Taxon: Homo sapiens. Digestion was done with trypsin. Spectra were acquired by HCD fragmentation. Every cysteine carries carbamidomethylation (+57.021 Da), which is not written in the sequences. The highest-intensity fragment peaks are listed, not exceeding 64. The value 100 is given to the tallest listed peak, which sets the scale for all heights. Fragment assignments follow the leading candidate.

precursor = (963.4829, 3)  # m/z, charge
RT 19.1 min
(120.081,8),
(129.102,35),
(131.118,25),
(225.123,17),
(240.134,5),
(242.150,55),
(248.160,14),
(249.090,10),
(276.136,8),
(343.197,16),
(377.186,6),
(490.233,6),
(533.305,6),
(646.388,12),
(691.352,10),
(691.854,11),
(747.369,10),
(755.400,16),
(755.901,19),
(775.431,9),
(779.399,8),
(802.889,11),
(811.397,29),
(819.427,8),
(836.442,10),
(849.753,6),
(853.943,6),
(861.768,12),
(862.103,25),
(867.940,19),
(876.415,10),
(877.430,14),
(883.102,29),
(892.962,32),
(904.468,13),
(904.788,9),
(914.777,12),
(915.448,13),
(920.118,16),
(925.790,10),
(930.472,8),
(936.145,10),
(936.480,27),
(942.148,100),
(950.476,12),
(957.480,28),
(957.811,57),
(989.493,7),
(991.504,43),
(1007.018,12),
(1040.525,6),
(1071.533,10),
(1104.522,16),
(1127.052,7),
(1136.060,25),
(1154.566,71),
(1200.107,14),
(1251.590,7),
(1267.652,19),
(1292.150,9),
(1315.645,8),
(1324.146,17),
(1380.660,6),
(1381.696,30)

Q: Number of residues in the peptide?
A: 23 amino acid residues.

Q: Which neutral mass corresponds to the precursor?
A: 2887.427 Da, calculated as (m/z − 1.00728) × 3.

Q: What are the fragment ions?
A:
m/z 120.081: immonium F
m/z 129.102: y1-18
m/z 225.123: b2-17
m/z 242.150: b2
m/z 248.160: y2
m/z 249.090: internal TM(ox)
m/z 276.136: internal M(ox)K
m/z 343.197: b3
m/z 377.186: internal TM(ox)K
m/z 490.233: b4
m/z 533.305: y4
m/z 646.388: y5
m/z 691.352: y11^2+
m/z 691.854: y11^2+ M+1
m/z 747.369: b6
m/z 755.400: y12^2+
m/z 755.901: y12^2+ M+1
m/z 775.431: y6
m/z 802.889: b13-17^2+
m/z 811.397: b13^2+
m/z 819.427: y13^2+
m/z 867.940: b14^2+
m/z 876.415: b7
m/z 883.102: y21^3+
m/z 892.962: y14^2+
m/z 904.468: y7
m/z 925.790: y22^3+
m/z 942.148: prec-64^3+
m/z 950.476: y15^2+
m/z 957.480: prec-18^3+
m/z 957.811: prec-17^3+
m/z 989.493: b8
m/z 991.504: y8
m/z 1007.018: y16^2+
m/z 1040.525: b9-64
m/z 1071.533: y17^2+
m/z 1104.522: b9
m/z 1127.052: y18-18^2+
m/z 1136.060: y18^2+
m/z 1154.566: y9
m/z 1200.107: y19^2+
m/z 1251.590: b10
m/z 1267.652: y10
m/z 1292.150: y21-64^2+
m/z 1315.645: y21-17^2+
m/z 1324.146: y21^2+
m/z 1381.696: y11

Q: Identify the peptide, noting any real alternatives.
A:
#1 LQTM(ox)KEELDFQKNIYSEELRETK [almost certain, 99%]